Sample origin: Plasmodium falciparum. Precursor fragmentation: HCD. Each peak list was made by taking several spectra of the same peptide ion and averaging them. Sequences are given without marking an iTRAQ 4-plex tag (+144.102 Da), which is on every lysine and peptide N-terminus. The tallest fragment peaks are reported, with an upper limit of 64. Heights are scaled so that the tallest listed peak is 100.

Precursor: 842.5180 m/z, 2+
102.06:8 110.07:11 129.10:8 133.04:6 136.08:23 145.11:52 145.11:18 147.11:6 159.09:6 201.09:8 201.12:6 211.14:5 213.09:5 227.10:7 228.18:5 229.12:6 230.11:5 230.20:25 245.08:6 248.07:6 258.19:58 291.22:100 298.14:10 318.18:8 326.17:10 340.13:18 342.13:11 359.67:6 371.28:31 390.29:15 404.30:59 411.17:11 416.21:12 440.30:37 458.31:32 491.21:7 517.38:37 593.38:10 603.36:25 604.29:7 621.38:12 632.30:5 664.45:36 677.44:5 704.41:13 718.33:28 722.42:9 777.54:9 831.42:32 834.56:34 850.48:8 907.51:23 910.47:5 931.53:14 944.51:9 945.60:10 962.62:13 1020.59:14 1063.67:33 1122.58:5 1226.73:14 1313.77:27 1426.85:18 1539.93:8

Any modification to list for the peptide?
No reportable modification.

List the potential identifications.
IISYTQGLFLLK
Confidence: 0.99

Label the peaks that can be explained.
mz,ion
136.08,imm Y
145.11,intact tag
201.12,int. IS
230.11,int. TQ
230.20,a1
258.19,b1
291.22,y1
318.18,int. GLF
371.28,b2
404.30,y2
440.30,b3-H2O
458.31,b3
517.38,y3
593.38,a4
603.36,b4-H2O
621.38,b4
664.45,y4
704.41,b5-H2O
722.42,b5
777.54,y5
834.56,y6
850.48,b6
907.51,b7
945.60,y7-NH3
962.62,y7
1020.59,b8
1063.67,y8
1226.73,y9
1313.77,y10
1426.85,y11

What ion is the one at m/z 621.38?
The signal at m/z 621.38 is annotated b4: the first 4 residues (IISY), charge 1+.